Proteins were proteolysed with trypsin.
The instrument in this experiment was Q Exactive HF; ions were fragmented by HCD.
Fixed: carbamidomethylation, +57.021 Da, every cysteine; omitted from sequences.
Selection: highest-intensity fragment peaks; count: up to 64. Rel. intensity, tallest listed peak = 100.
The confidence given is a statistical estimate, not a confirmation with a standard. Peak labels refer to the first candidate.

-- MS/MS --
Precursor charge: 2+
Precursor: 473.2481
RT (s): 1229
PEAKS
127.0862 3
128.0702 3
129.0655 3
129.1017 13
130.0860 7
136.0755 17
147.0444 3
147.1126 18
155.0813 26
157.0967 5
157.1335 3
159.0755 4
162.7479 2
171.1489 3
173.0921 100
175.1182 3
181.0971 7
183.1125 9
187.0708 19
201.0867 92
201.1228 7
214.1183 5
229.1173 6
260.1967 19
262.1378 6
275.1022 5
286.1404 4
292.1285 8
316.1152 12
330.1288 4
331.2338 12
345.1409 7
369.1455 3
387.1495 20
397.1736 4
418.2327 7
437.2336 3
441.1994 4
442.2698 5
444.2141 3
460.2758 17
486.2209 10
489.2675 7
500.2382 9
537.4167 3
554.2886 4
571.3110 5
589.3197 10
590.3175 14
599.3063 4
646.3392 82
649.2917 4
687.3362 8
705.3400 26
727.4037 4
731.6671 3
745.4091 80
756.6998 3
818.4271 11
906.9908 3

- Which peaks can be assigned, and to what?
  147.11: y1 +K
260.20: y2 +L
331.23: y3 +A
460.28: y4 +E
589.32: y5 +E
646.34: y6 +G
745.41: y7 +V
201.09: b2 +AE
486.22: b5 +VGE
129.10: y1-H2O
130.09: y1-NH3
442.27: y4-H2O
571.31: y5-H2O
727.40: y7-H2O
173.09: a2
157.10: VG internal
159.08: GE-CO internal
187.07: GE internal
201.12: EV-CO internal
229.12: EV internal
286.14: EVG internal
316.12: GEE internal
330.13: EEA internal
387.15: GEEA internal

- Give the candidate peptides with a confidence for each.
  1) AEVGEEALK (99%)